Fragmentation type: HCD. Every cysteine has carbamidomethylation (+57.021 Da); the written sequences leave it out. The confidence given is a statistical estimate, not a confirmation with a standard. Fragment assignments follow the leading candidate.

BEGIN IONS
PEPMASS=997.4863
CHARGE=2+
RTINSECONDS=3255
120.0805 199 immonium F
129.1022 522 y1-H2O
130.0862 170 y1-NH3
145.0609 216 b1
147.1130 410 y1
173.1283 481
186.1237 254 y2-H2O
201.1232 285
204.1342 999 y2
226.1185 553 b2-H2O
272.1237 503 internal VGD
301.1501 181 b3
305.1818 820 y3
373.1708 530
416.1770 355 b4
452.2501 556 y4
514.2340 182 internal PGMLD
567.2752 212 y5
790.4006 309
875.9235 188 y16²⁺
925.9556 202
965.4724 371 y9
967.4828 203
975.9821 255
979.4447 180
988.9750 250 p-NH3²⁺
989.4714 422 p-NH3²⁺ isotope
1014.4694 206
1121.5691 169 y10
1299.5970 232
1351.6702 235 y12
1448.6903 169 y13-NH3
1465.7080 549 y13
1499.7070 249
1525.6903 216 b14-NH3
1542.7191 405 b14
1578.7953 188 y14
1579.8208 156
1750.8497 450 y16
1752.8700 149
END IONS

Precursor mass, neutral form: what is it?
In daltons, 1992.958, from (m/z − 1.00728) × 2.

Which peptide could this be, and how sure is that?
(+43.01)-TVGDINTERPGMLDFTGK (very strong)

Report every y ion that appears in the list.
y1, y2, y3, y4, y5, y9, y10, y12, y13, y14 and y16.

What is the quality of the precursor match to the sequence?
With a calculated m/z of 997.4860, the error comes to +0.3 ppm.